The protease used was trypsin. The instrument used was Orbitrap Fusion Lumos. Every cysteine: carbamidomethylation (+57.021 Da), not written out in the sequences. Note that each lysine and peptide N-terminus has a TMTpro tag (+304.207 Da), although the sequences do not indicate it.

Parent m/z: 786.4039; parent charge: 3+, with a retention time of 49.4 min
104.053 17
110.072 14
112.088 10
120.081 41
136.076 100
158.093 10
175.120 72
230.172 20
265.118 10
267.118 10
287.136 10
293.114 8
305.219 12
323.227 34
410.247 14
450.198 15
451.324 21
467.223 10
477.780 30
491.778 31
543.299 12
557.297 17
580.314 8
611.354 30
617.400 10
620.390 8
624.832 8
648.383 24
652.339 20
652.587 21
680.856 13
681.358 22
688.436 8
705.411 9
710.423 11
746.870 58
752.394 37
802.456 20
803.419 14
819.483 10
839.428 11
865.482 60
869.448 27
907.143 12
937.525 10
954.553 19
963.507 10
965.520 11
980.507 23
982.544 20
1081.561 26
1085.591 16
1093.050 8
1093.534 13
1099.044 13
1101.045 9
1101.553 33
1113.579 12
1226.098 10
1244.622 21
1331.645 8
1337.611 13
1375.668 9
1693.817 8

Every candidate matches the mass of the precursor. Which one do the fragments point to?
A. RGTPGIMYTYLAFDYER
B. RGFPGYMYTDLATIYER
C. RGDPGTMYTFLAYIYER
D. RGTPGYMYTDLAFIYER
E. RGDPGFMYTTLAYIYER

Choice B (RGFPGYMYTDLATIYER). Matched fragment ions of the b and y series: 2 for A, 18 for B, 3 for C, 3 for D and 3 for E.

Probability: 99%
Peak identities: 104.053 -> immonium M | 112.088 -> immonium R-NH3 | 120.081 -> immonium F | 136.076 -> immonium Y | 158.093 -> y1-NH3 | 175.120 -> y1 | 265.118 -> internal-YT | 287.136 -> y2-NH3 | 293.114 -> internal-YE | 305.219 -> tag ion | 410.247 -> b5 2+ | 450.198 -> y3-NH3 | 467.223 -> y3 | 491.778 -> b6 2+ | 557.297 -> b7 2+ | 580.314 -> y4 | 648.383 -> b3-NH3 | 681.358 -> y5 | 746.870 -> b10 2+ | 752.394 -> y6 | 802.456 -> b5-NH3 | 803.419 -> b11 2+ | 819.483 -> b5 | 865.482 -> y7 | 954.553 -> a6 | 965.520 -> b6-NH3 | 980.507 -> y8 | 982.544 -> b6 | 1081.561 -> y9 | 1085.591 -> a7 | 1113.579 -> b7 | 1244.622 -> y10 | 1375.668 -> y11